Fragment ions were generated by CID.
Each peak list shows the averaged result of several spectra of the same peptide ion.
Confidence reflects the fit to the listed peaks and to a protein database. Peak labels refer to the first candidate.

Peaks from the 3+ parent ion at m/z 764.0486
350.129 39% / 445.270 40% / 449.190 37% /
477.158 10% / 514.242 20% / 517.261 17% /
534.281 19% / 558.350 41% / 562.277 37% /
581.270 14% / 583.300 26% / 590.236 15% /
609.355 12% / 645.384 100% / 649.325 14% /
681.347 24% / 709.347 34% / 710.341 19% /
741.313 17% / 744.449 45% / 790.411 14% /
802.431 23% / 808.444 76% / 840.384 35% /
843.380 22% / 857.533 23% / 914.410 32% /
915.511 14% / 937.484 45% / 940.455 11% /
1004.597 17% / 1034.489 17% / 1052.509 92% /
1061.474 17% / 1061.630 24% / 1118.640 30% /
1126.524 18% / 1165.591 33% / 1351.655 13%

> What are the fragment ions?
y6: 645.384
y9: 1052.509
y7: 808.444
y8: 937.484
y5: 558.350
y4: 445.270
b3: 350.129
b5: 562.277
b7: 840.384
b6: 709.347
y10: 1165.591
y10++: 583.300
a6: 681.347
b6 M+1: 710.341
a5: 534.281
y9-H2O: 1034.489
y12: 1351.655

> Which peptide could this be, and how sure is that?
GYEVLFMVDAIDEYSIGQLK [very strong]

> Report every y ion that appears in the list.
y4, y5, y6, y7, y8, y9, y10 and y12.

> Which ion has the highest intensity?
The peak at m/z 645.384 comes from y6, that is, the last 6 residues (SIGQLK), charge 1+.

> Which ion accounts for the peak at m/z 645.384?
The peak at m/z 645.384 is y6: the last 6 residues (SIGQLK), charge 1+.